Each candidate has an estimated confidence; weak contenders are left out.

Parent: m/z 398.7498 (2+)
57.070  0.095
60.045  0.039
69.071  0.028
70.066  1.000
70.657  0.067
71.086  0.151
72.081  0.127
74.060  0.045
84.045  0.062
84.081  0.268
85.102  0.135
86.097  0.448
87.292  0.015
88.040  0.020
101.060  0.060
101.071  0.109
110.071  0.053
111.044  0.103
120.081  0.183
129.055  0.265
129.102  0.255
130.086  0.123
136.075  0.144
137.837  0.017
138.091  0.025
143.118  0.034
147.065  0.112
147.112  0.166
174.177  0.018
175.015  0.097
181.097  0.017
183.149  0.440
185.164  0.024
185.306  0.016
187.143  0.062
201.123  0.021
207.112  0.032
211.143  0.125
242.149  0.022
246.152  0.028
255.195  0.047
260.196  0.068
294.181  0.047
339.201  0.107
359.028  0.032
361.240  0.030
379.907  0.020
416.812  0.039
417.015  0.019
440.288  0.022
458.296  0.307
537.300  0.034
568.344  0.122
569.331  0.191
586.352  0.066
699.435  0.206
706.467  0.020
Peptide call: PLQPTLK - 99%
Modified residues: none
Precursor error: -0.5 ppm
Matched intensity: 66%
Protein match: Endothelin-converting enzyme/putative endopeptidase (SAMN05444388_108136, A0A1M5RHI3)
Assignments: 70.066 (immonium P), 74.060 (immonium T), 84.045 (immonium Q-17), 84.081 (immonium K-17), 86.097 (immonium L/I), 101.071 (immonium Q), 129.102 (y1-18), 130.086 (y1-17), 147.112 (y1), 183.149 (a2), 211.143 (b2), 242.149 (internal LQ), 260.196 (y2), 339.201 (b3), 361.240 (y3), 440.288 (y4-18), 458.296 (y4), 537.300 (b5), 568.344 (y5-18), 569.331 (y5-17), 586.352 (y5), 699.435 (y6)

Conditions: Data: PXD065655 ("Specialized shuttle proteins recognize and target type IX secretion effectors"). The origin of the sample is Flavobacterium johnsoniae. Sample details: strain: CJ1827 (streptomycin-resistant derivative of ATCC 17061); material: cell lysate; medium: Casitone Yeast Extract (CYE); extract: anti-GFP co-immunoprecipitation after DSSO cross-linking. Proteolysis: trypsin. Data acquired on Q Exactive Plus. Fragments with a clear isotope pattern were recalculated as singly charged ions.